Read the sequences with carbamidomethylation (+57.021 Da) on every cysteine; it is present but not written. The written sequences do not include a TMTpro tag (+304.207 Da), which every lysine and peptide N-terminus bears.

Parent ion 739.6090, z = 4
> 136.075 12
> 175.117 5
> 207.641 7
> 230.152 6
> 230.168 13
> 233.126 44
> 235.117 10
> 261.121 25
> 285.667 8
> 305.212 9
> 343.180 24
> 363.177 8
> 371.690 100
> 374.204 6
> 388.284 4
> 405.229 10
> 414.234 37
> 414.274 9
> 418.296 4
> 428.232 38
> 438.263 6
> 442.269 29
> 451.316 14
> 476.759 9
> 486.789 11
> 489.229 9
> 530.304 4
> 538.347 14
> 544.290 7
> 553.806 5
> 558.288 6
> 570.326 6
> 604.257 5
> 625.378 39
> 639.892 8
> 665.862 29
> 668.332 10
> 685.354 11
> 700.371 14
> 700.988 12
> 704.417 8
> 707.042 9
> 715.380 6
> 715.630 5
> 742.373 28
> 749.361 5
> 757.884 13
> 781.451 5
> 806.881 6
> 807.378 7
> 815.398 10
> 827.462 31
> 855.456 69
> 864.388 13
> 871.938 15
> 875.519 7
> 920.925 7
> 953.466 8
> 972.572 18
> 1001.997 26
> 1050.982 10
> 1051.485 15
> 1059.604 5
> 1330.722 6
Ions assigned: 451.316 = y1 +K; 538.347 = y2 +S; 625.378 = y3 +S; 875.519 = y5 +HL; 438.263 = y5^2; 972.572 = y6 +P; 486.789 = y6^2; 1059.604 = y7 +S; 530.304 = y7^2; 1330.722 = y10 +PSS; 665.862 = y10^2; 749.361 = y11^2 +S[+79.9663]; 806.881 = y12^2 +D; 864.388 = y13^2 +D; 920.925 = y14^2 +I; 1050.982 = y16^2 +PY; 700.988 = y16^3; 442.269 = b1 +H; 570.326 = b2 +Q; 285.667 = b2^2; 685.354 = b3 +D; 343.180 = b3^2; 742.373 = b4 +G; 371.690 = b4^2; 855.456 = b5 +L; 428.232 = b5^2; 476.759 = b6^2 +P; 558.288 = b7^2 +Y; 700.371 = y11-H3PO4^2; 757.884 = y12-H3PO4^2; 815.398 = y13-H3PO4^2; 871.938 = y14-H3PO4^2; 953.466 = y15-H3PO4^2; 1001.997 = y16-H3PO4^2; 668.332 = b3-NH3; 363.177 = b4-NH3^2; 414.274 = a1; 827.462 = a5; 233.126 = internal-PY-CO; 235.117 = internal-PH; 261.121 = internal-PY; 374.204 = internal-LPY; 489.229 = internal-PYID; 604.257 = internal-PYIDD; 136.075 = immonium Y; 305.212 = intact tag; 807.378 = y12^2 13C; 1051.485 = y16^2 13C
What it could be:
* HQDGLPYIDDS[+79.9663]PSSSPHLSSK (prob. 99%)
PTMs: phosphorylation on S11 | Calculated mass: 2954.4308 Da | Mass error: -8.1 ppm | Share of listed intensity explained: 85% | Bonds covered: 17 of 20 | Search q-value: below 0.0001 | Species: Homo sapiens

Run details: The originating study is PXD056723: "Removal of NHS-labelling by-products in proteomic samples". The study's record names Homo sapiens and Bos taurus. Sample details: strain: Expi293; material: cell line tryptic peptides; treatment: pooled quench conditions; extract: phosphopeptide enriched (Zr IMAC); pooled channels: Tris, hydroxylamine, methylamine quench. Protease used: trypsin. Instrument and fragmentation method: Orbitrap Ascend, HCD.